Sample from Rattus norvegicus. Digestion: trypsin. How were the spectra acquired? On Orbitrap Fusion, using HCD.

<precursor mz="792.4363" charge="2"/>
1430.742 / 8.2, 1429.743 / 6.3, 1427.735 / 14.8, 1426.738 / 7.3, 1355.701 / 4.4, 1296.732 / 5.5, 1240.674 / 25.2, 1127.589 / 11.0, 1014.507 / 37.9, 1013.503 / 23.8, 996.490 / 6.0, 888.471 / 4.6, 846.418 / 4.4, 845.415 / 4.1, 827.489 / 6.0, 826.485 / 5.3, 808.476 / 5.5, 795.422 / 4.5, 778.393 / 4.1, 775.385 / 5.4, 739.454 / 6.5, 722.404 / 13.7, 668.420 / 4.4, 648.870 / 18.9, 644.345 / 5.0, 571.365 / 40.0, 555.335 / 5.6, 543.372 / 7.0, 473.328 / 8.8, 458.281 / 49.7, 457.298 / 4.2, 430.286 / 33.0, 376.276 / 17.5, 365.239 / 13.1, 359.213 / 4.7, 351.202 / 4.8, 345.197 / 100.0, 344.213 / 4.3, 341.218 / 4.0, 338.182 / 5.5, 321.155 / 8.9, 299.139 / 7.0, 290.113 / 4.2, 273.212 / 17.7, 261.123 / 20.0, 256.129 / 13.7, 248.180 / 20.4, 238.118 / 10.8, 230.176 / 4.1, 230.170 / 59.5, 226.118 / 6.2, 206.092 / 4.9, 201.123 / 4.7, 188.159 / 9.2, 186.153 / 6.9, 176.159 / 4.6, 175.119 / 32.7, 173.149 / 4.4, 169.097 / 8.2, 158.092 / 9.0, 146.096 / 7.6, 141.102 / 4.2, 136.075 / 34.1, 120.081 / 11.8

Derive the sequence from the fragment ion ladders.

Neutral mass 1582.858 Da (precursor m/z 792.4363, 2+).

y series | from C-terminus | start H2O + H+ (19.018):
y1 175.119: +156.101 = R
y2 338.182: +163.063 = Y
y ion 845.415: +507.233 = a gap, left open
y ion 1013.503: +168.088 = possibly A + P (order not shown)
The whole peptide (MH+) lies 570.36 above the last y ion, matching a gap, left open

Start at 1.007 (a proton) and follow the b series from the N-terminus:
b1 345.197: +344.190 = D with the terminal +229.16
b2 458.281: +113.084 = L/I
b3 571.365: +113.084 = L/I
b4 668.420: +97.055 = P
b5 739.454: +71.034 = A
b6 826.485: +87.031 = S

Joining the ladders at b 826.485 and y 338.182: 420.21 = a gap, left open

Together the steps give [TMT6plex]-DLLPAS{420.21}YR, with each open stretch written as its mass. Read L as L or I.

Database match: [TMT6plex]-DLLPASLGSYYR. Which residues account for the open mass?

420.21: LGSY, 420.201 by calculation
The whole peptide comes to 1582.856 Da, against 1582.858 measured.

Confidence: near certain, 99%
Annotation:
m/z 136.075: immonium Y
m/z 141.102: PA-CO internal
m/z 158.092: y1-NH3
m/z 169.097: PA internal
m/z 175.119: y1
m/z 201.123: SL internal
m/z 230.170: tag ion
m/z 238.118: PAS-H2O internal
m/z 256.129: PAS internal
m/z 321.155: y2-NH3
m/z 338.182: y2
m/z 345.197: b1
m/z 430.286: a2
m/z 458.281: b2
m/z 543.372: a3
m/z 571.365: b3
m/z 668.420: b4
m/z 739.454: b5
m/z 808.476: b6-H2O
m/z 826.485: b6
m/z 845.415: y7
m/z 846.418: y7 iso1
m/z 1013.503: y9